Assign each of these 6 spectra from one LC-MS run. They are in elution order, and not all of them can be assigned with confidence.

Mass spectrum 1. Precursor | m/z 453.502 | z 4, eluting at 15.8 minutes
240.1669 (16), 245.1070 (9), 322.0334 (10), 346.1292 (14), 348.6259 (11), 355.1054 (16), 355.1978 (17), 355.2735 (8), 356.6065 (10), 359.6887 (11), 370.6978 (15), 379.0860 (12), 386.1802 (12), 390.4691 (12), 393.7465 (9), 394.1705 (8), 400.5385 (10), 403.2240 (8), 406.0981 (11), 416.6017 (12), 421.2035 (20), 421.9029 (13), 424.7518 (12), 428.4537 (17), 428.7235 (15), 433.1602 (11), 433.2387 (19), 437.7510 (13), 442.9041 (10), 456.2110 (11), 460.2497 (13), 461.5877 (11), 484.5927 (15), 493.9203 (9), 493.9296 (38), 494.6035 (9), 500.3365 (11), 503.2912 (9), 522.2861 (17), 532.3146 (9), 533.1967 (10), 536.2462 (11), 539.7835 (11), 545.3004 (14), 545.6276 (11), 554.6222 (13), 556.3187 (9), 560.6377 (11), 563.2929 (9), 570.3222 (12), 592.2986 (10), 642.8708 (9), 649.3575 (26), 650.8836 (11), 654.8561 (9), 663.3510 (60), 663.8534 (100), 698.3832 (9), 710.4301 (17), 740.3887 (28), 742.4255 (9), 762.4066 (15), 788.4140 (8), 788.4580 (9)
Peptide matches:
1. SEYRPKIKGEHPGLSI	medium
Peak labels:
532.3146 → y14^3+
536.2462 → b4
437.7510 → b7^2+
663.3510 → b11^2+
740.3887 → b13^2+
493.9296 → b13^3+
560.6377 → b15^3+
460.2497 → y9-H2O^2+
788.4140 → b14-NH3^2+
355.1978 → internal PGLS

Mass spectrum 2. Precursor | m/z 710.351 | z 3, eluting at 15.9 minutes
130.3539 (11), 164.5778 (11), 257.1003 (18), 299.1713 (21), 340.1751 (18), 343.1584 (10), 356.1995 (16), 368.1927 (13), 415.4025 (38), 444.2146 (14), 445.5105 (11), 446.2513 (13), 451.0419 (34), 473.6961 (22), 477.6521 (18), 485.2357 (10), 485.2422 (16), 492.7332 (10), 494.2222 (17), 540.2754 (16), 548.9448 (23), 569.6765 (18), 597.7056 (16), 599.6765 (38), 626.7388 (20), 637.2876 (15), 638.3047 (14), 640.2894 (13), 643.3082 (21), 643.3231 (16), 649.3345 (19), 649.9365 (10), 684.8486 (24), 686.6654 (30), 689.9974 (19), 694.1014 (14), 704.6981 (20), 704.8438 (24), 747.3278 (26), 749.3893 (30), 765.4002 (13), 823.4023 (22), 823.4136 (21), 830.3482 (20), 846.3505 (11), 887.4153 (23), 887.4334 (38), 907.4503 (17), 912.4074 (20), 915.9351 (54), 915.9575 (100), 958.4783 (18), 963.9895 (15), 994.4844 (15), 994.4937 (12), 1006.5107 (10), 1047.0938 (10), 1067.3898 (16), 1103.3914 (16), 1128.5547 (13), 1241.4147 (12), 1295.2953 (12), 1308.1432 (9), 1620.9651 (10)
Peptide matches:
1. AAGVGEFEAGISKNGQTREHA	fairly high
Modified residues: none; Bond coverage: 6 of 20; Stretches of unproven order: A1-V4, F7-E8, G10-R18, E19-A21
Peak labels:
649.3345 → y12^2+
684.8486 → y13^2+
915.9351 → y17^2+
299.1713 → b4
356.1995 → b5
485.2357 → b6
887.4334 → b18^2+

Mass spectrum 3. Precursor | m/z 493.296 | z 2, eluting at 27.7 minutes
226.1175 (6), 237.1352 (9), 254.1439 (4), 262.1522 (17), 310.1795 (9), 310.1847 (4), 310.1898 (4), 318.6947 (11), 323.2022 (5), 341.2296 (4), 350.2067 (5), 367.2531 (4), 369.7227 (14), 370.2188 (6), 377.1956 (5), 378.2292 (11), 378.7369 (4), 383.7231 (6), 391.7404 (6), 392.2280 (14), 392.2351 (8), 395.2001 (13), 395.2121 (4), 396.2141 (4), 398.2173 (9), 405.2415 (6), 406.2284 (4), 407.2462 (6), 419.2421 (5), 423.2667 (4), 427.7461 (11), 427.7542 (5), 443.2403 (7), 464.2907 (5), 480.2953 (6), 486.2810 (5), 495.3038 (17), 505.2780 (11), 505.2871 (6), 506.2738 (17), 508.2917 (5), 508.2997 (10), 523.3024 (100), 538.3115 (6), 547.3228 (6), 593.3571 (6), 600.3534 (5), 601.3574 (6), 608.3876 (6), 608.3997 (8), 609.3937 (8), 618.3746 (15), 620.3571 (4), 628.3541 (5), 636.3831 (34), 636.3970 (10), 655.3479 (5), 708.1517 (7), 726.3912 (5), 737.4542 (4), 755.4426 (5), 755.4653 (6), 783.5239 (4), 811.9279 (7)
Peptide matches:
1. KGTVHIFAL	medium
Peak labels:
350.2067 → y3
600.3534 → y5
523.3024 → b5
262.1522 → b5^2+
636.3831 → b6
318.6947 → b6^2+
392.2280 → b7^2+
427.7461 → b8^2+
505.2871 → b5-H2O
506.2738 → b5-NH3
618.3746 → b6-H2O
310.1795 → b6-NH3^2+
495.3038 → a5
608.3876 → a6
237.1352 → internal VH
395.2001 → internal GTVH
398.2173 → internal HIF

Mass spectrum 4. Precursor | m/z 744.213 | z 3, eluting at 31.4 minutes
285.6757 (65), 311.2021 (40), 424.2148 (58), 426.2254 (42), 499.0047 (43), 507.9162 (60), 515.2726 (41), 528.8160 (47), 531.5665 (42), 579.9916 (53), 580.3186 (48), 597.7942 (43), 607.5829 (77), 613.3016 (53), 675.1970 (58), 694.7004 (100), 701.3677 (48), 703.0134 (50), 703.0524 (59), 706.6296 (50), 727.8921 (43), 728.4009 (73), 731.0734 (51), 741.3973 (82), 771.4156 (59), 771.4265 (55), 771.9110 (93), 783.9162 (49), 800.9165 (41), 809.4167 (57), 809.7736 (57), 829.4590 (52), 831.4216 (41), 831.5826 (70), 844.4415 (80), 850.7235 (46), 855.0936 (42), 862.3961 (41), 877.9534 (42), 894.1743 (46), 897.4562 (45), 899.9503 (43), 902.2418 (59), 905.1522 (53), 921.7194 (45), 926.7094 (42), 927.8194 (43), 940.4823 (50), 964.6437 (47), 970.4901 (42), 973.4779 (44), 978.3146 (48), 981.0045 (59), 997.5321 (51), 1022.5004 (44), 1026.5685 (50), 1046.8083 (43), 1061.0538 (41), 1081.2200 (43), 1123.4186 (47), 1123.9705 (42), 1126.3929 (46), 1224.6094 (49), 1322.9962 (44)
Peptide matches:
1. AEDDDEDDDEEDDDDEDDD	low
Peak labels:
675.1970 → b6

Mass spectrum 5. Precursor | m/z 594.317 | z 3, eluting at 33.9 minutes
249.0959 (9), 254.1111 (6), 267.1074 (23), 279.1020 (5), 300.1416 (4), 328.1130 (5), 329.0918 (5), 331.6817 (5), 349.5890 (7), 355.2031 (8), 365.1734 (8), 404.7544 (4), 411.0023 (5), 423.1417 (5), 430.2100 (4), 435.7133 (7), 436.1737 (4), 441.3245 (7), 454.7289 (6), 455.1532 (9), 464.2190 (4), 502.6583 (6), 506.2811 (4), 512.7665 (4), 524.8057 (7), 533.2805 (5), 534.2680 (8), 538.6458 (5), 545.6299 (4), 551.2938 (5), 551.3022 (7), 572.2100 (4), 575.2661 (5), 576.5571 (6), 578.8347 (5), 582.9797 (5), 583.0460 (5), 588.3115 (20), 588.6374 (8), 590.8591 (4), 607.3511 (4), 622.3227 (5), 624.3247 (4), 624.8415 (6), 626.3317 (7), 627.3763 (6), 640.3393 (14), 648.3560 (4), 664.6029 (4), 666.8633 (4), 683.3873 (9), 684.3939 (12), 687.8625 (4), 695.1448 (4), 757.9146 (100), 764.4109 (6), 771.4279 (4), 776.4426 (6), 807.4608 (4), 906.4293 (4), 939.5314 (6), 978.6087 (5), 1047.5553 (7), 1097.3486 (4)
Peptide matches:
1. EHPGLSIGDVAKKLGEM	fairly high
Modified residues: none; Bond coverage: 8 of 16; Protein match: High mobility group protein B1 (Hmgb1, P63158); Location: 116-132; Organism: Mus musculus; Stretches of unproven order: P3-L5, S6-I7, G8-D9, A11-K13, L14-G15, E16-M17
Peak labels:
279.1020 → y2
776.4426 → y7
1047.5553 → y10
624.3247 → y12^2+
757.9146 → y15^2+
551.3022 → y16^3+
267.1074 → b2
534.2680 → b5
906.4293 → b9
666.8633 → b13^2+
249.0959 → b2-H2O
588.3115 → p-H2O^3+
588.6374 → p-NH3^3+

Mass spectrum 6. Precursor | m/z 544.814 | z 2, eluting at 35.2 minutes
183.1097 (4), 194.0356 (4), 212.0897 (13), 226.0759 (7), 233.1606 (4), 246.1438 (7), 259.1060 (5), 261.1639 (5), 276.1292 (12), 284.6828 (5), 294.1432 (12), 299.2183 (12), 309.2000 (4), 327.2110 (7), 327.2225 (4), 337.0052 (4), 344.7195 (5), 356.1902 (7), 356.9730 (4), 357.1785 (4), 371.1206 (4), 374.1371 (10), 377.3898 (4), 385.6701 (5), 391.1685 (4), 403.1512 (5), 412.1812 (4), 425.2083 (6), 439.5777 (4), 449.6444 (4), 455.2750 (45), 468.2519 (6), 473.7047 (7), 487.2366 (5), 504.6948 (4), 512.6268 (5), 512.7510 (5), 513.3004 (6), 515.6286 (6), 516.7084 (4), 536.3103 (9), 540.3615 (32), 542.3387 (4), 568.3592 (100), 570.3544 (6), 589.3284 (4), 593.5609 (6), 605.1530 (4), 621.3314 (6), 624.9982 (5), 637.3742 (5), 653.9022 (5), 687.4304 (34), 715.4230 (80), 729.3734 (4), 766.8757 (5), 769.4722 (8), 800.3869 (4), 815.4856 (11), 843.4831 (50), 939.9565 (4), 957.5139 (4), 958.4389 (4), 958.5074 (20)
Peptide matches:
1. RGIQIFQNL	high
Modified residues: none; Bond coverage: 6 of 8; Protein match: FERM domain-containing protein 6 (Frmd6, Q8C0V9); Location: 254-262; Organism: Mus musculus; Stretches of unproven order: R1-I3
Peak labels:
246.1438 → y2
327.2110 → b3
455.2750 → b4
568.3592 → b5
284.6828 → b5^2+
715.4230 → b6
843.4831 → b7
957.5139 → b8
356.1902 → y3-H2O
357.1785 → y3-NH3
309.2000 → b3-H2O
299.2183 → a3
540.3615 → a5
687.4304 → a6
815.4856 → a7
536.3103 → p-NH3^2+

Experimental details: The sample analysed here came from Mus musculus. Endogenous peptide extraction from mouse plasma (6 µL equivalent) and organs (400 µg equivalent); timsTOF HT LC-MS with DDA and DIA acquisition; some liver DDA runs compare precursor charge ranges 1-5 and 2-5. Experimental condition: material: plasma; extract: endogenous peptide extract. The peptides went into the measurement without being digested by a protease. The instrument was timsTOF HT.